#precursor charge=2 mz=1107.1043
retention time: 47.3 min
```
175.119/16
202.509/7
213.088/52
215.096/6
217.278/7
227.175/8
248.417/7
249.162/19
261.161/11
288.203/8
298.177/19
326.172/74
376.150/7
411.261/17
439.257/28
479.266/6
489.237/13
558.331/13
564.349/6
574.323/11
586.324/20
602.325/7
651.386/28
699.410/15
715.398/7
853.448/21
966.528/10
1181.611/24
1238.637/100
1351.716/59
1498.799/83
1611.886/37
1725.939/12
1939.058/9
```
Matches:
* IYPDIIFLGSQISDSYLLR 99%
Mods: none
Error: +7.3 ppm
Explained intensity: 87%
Cleavages seen: 12 of 18
Identified fragments: y11 at 1238.637, y13 at 1498.799, internal-PDI at 326.172, y12 at 1351.716, internal-PD at 213.088, y14 at 1611.886, internal-PDII at 439.257, y5 at 651.386, y10 at 1181.611, y7 at 853.448, internal-PDIIF at 586.324, a2 at 249.162, y1 at 175.119, internal-PDIIFL at 699.410, b4 at 489.237, a5 at 574.323, internal-IF at 261.161, y8 at 966.528, internal-II at 227.175, y2 at 288.203, internal-YPD at 376.150, b6 at 715.398, b5 at 602.325, y4 at 564.349

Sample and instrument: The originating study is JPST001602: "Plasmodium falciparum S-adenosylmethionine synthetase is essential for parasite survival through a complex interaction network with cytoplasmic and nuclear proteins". Experimental condition: organism: Plasmodium falciparum; strain: NF54; extract: streptavidin pull-down of biotinylated proteins; method: nanoLC-MS/MS Orbitrap Exploris 480 DDA positive mode. The protease here was trypsin. Fragmented using HCD.